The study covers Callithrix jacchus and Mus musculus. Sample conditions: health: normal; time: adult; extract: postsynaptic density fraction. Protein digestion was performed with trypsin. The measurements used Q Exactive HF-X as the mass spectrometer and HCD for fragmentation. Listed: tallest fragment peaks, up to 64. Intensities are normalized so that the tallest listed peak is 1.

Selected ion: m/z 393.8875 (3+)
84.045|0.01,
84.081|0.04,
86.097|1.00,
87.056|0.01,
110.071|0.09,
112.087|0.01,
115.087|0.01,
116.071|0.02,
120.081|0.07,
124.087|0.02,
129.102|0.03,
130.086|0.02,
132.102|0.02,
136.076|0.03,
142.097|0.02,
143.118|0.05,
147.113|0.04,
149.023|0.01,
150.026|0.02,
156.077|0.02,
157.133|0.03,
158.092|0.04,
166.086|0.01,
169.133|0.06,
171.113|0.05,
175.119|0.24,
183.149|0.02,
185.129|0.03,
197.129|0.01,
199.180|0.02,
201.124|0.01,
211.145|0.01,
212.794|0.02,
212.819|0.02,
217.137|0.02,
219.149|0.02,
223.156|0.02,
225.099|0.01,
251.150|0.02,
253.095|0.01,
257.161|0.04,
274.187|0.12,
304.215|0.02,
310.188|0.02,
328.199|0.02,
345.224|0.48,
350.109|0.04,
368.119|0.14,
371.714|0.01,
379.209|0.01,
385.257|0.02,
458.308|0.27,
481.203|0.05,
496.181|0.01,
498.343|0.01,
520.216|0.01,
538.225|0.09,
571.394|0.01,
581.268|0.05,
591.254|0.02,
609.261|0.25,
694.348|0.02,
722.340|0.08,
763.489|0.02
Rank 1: DDHIGALLAVR
Match confidence: high
Elemental formula: C51H86N16O16
Precursor mass error: -0.1 ppm
Protein match: Exocyst complex component 3 (EXOC3, U3F3N2)
Measured neutral mass: 1178.641 Da
Fragment assignments: 86.097: imm L/I, 345.224: y3, 458.308: y4, 609.261: b6, 175.119: y1, 368.119: b3, 274.187: y2, 110.071: imm H, 538.225: b5, 722.340: b7, 481.203: b4, 581.268: a6, 143.118: internal IG-CO, 171.113: internal IG, 257.161: y2-NH3, 350.109: b3-H2O, 158.092: y1-NH3, 185.129: internal AL, 157.133: internal AL-CO, 694.348: a7, 251.150: internal HI, 328.199: y3-NH3, 591.254: b6-H2O, 223.156: internal HI-CO, 520.216: b5-H2O, 571.394: y5, 112.087: imm R-NH3, 379.209: internal HIGA